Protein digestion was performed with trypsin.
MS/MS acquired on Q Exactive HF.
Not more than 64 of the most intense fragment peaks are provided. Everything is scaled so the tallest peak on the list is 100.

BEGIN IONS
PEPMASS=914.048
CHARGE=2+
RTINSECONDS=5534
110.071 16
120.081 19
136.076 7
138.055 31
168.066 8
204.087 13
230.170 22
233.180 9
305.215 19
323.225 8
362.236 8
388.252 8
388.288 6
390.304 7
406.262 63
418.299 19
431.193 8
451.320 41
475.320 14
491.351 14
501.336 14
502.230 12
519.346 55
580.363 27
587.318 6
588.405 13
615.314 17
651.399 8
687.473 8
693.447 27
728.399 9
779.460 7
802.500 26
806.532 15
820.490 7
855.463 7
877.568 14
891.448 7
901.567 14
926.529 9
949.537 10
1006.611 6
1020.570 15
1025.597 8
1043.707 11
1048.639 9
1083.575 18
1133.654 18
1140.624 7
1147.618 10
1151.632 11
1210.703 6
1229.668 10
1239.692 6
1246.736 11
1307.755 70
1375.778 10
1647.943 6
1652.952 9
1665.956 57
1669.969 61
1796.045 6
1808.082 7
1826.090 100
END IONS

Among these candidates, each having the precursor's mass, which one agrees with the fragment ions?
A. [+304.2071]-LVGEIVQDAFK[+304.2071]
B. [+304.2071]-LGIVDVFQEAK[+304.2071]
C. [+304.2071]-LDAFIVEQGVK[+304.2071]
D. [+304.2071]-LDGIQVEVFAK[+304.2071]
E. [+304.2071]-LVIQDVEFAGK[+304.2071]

[+304.2071]-LGIVDVFQEAK[+304.2071], candidate B.

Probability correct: 0.95
Peak identities: 120.081 -> Imm-F; 305.215 -> cleaved tag; 390.304 -> a1; 418.299 -> b1; 451.320 -> y1; 475.320 -> b2; 588.405 -> b3; 651.399 -> y3; 687.473 -> b4; 779.460 -> y4; 802.500 -> b5; 901.567 -> b6; 926.529 -> y5; 1025.597 -> y6; 1048.639 -> b7; 1140.624 -> y7; 1239.692 -> y8
Likely co-fragmented peptide: [+304.2071]-TIPGFEALIEK[+304.2071]/2 at m/z 913.55, with 519.346 -> b2; 580.363 -> y2; 693.447 -> y3; 806.532 -> y4; 820.490 -> b5; 877.568 -> y5; 949.537 -> b6; 1006.611 -> y6; 1020.570 -> b7; 1133.654 -> b8; 1210.703 -> y8; 1246.736 -> b9; 1307.755 -> y9; 1375.778 -> b10